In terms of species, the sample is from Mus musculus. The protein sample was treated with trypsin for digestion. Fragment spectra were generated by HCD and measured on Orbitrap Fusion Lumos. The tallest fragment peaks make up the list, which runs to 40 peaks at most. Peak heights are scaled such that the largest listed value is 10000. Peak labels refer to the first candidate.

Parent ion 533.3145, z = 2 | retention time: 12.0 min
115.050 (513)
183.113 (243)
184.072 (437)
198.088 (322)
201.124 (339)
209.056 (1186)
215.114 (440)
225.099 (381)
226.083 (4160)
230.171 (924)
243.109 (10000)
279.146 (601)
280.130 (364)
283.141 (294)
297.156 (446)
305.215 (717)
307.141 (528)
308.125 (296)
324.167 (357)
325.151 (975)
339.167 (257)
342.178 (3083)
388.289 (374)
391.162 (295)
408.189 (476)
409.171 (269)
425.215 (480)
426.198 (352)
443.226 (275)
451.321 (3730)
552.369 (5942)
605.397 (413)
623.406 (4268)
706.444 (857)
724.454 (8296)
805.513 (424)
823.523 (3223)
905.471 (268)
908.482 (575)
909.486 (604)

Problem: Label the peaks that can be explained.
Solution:
y1 +K[TMTpro]	451.321
y2 +T	552.369
y3 +A	623.406
y4 +T	724.454
y5 +V	823.523
b2 +NQ	243.109
b3 +V	342.178
b4 +T	443.226
y3-H2O	605.397
y4-H2O	706.444
y5-H2O	805.513
b2-H2O	225.099
b2-NH3	226.083
b3-H2O	324.167
b3-NH3	325.151
b4-H2O	425.215
b4-NH3	426.198
a2	215.114
int VT-H2O	183.113
int VT	201.124
intact tag	305.215

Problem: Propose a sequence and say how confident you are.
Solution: NQVTATK[TMTpro]
Assignment confidence: 99%

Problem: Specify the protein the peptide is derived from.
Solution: Dihydrolipoyl dehydrogenase, mitochondrial (Dld, O08749), residues 160 to 166.